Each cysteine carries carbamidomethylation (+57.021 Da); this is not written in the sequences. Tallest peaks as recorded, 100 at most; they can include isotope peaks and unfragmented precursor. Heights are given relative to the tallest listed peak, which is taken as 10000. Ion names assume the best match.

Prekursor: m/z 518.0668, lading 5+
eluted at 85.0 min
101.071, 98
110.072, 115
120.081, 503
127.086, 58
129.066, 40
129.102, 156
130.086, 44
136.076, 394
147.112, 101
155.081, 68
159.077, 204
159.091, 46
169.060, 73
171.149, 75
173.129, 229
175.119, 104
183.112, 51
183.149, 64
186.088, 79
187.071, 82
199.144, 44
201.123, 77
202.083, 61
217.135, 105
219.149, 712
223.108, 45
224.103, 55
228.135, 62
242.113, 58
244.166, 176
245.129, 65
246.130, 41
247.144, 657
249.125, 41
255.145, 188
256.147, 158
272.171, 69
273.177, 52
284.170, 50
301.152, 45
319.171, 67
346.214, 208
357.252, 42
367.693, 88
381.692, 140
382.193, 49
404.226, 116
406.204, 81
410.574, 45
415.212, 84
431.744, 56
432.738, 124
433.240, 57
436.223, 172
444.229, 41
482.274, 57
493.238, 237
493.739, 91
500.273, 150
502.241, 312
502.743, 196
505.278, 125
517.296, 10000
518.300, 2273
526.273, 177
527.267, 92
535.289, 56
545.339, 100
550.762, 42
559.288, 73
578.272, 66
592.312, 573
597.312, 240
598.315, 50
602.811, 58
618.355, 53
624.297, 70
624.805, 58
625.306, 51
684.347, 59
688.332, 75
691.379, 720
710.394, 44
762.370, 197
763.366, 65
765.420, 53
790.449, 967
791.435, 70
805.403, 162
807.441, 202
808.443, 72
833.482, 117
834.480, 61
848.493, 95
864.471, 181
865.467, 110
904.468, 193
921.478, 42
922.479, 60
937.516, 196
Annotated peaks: 147.11 (y1+ +K), 284.17 (y2+ +H), 526.27 (y6+), 597.31 (y7+ +A), 710.39 (y8+ +I), 807.44 (y9+ +P), 404.23 (y9++), 864.47 (y10+ +G), 432.74 (y10++), 482.27 (y11++ +V), 762.37 (b6+), 381.69 (b6++), 502.24 (b9++ +PGS), 550.76 (b10++ +P), 624.30 (b11++ +F), 688.33 (b12++ +Q), 129.10 (y1-H2O+), 130.09 (y1-NH3+), 904.47 (y19-NH3++), 493.24 (b9-H2O++), 186.09 (int. AGG), 224.10 (int. PGS-H2O), 242.11 (int. PGS), 382.19 (int. MHI), 101.07 (imm Q), 110.07 (imm H), 120.08 (imm F), 433.24 (y10++ 13C), 493.74 (b9-H2O++ 13C), 502.74 (b9++ 13C), 598.32 (y7+ 13C), 624.81 (b11++ 13C), 625.31 (b11++ 13C2), 763.37 (b6+ 13C), 808.44 (y9+ 13C), 865.47 (y10+ 13C)
Candidate peptides: {"HKDMHIPGSPFQFTVGPIAGGGAHK": 0.99}
Modifications: none | Chemical formula: C117H176N34O31S | Error: +0.6 ppm | Cleavages seen: 13 of 24 | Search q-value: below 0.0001 | Residues whose order the peaks leave open: H1-I6, P7-S9, F13-T14, G20-A23
Probably mixed in: VFVVGVGMTK/2 at m/z 518.80, with 247.14 (b2+), 346.21 (b3+), 436.22 (y4+), 535.29 (y5+), 592.31 (y6+), 691.38 (y7+), 790.45 (y8+), 937.52 (y9+)

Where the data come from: The material is from Dreissena rostriformis bugensis. The sample: material: digestive gland. Cleavage enzyme: trypsin. Analysis was carried out on Q Exactive HF-X.